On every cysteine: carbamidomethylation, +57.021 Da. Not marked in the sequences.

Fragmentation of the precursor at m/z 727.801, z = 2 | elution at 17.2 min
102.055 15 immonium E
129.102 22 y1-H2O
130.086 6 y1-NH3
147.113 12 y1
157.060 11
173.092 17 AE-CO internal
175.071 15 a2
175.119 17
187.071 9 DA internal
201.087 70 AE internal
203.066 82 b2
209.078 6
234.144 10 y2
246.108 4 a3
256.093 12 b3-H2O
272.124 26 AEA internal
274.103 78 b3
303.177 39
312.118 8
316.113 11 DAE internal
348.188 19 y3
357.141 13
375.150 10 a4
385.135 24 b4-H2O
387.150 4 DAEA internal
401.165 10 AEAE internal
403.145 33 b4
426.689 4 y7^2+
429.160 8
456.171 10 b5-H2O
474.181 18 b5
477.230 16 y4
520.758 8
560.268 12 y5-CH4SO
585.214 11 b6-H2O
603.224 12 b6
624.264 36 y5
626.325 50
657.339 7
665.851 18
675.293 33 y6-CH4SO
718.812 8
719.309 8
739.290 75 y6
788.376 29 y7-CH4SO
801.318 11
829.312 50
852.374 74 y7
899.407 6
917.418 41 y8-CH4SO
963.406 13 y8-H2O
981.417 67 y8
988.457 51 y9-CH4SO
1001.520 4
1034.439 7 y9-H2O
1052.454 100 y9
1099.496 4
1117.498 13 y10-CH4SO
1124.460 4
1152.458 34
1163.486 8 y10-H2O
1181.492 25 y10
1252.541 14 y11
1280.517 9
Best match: SDAEAEIDM(ox)ENSK
Estimated probability: 99%
Modified residues: oxidation on M9; Calculated monoisotopic mass: 1453.5879 Da; Explained intensity: 78%; Bond coverage: 11 of 12; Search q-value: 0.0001; Observed mass: 1453.587 Da; Order not shown by the fragments: S1-D2

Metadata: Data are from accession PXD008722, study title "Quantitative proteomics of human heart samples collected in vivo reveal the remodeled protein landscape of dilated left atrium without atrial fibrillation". The origin of the sample is Homo sapiens. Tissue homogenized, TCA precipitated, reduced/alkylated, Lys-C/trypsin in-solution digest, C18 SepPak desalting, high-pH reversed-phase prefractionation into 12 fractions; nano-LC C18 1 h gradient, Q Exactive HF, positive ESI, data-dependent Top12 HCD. Recorded for this sample: material: right atrium biopsy; clinical group: mitral valve regurgitation; fraction: 4. enzyme=trypsin. Precursor fragmentation: HCD.